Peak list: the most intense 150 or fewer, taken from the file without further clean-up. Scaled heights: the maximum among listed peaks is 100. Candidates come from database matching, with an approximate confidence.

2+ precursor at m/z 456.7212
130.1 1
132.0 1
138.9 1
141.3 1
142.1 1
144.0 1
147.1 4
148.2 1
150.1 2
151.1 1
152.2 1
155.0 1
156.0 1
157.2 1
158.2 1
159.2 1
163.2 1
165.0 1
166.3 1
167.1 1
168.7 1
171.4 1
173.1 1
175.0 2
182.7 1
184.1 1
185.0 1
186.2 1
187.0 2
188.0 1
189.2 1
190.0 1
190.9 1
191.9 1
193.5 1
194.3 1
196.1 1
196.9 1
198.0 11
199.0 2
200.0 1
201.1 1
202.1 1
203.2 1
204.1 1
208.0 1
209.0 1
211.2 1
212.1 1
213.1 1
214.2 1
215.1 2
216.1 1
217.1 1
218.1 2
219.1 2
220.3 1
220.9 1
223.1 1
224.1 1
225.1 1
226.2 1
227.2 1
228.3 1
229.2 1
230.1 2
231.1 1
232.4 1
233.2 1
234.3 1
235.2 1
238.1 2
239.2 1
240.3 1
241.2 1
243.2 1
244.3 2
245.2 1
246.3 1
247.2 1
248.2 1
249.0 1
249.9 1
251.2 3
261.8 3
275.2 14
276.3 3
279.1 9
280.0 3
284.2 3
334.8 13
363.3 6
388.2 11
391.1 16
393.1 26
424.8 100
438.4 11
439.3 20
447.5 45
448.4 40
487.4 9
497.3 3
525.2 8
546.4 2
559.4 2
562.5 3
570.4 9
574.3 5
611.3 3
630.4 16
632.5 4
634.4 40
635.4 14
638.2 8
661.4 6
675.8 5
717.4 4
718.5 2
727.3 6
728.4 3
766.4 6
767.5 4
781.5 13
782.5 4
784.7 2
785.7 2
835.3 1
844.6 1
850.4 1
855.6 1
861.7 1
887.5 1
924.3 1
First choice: MM(ox)M(ox)VLGAK
Certainty: fairly confident
Modified residues: oxidation on M2 and oxidation on M3 | Theoretical neutral mass: 911.4279 Da | Precursor error: -0.0 ppm | Share of listed intensity explained: 36% | Stretches of unproven order: G6-A7
Peak annotations:
ion	m/z
y1	147.1
y3	275.2
y4	388.2
y5	487.4
y6	634.4
y7	781.5
y7^2+	391.1
b2	279.1
b4	525.2
b5	638.2
b7	766.4
a2	251.2
a4	497.3
precursor-H2O^2+	447.5
y6 13C	635.4
b7 13C	767.5
y7 13C	782.5

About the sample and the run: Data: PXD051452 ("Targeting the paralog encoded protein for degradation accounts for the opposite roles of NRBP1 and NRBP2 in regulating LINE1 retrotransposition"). This one is from Homo sapiens. CHAPS lysis, anti-NRBP1/2 or IgG immunoprecipitation on Protein G Dynabeads, 4–12% Bis-Tris gel, in-gel trypsin digestion; nanoLC C18 on LTQ Orbitrap XL (TOP5) or Orbitrap Elite (TOP25), data-dependent acquisition. Experimental condition: strain: MCF-7; material: cells; extract: immunoprecipitate, in-gel trypsin digest. The digest was prepared with trypsin. MS2 resolution: low (0.5 m/z tolerance).